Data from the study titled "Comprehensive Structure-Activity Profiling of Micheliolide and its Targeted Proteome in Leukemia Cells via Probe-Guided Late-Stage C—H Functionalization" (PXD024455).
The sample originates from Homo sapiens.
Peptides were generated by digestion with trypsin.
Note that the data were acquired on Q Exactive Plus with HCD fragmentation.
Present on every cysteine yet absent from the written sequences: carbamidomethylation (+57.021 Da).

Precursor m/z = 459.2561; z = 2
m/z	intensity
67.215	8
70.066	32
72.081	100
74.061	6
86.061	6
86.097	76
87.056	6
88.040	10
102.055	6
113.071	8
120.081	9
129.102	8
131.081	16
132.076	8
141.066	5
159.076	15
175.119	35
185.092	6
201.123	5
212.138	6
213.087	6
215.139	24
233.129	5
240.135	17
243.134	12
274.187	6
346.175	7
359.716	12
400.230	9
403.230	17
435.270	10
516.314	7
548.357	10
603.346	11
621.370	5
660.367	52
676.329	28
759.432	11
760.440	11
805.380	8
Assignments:
ion	m/z
y1 +R	175.119
y3 +LD	403.230
y4 +I	516.314
y5 +S	603.346
y6 +G	660.367
y7 +V	759.432
b2 +GT	159.076
b2-H2O	141.066
b3-H2O	240.135
a2	131.081
TV internal	201.123
imm(V)	72.081
imm(T)	74.061
imm(L/I)	86.097
imm(D)	88.040
Sequences that fit:
- GTVGSILDR - confident
Monoisotopic mass: 916.4978 Da
Protein: ATP-binding cassette sub-family E member 1 (ABCE1, P61221)
Location: 182-190
Residues whose order the peaks leave open: G1-T2, L7-D8